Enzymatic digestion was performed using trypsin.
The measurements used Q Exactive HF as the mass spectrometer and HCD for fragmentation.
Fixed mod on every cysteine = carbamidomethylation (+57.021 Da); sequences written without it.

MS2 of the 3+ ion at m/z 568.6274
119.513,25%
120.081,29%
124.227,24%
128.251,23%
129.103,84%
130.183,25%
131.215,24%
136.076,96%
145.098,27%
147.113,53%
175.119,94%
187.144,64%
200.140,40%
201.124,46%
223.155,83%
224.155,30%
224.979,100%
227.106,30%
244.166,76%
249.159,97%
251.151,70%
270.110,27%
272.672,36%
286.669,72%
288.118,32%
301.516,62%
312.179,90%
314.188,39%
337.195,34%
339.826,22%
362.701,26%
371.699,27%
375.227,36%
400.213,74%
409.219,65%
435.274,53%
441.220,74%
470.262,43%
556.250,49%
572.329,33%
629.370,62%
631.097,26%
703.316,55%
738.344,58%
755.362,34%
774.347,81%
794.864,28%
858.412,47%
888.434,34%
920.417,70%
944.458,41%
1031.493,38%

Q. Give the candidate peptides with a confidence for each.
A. HLLAHTSGLAFDEHR, probability 0.99

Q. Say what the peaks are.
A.
y1	175.119
y2	312.179
y3	441.220
y4	556.250
y5	703.316
y6	774.347
y8	944.458
y9	1031.493
b2	251.151
b4	435.274
b5	572.329
b5^2+	286.669
b6^2+	337.195
b8^2+	409.219
b7-H2O^2+	371.699
b8-H2O^2+	400.213
a2	223.155
imm. F	120.081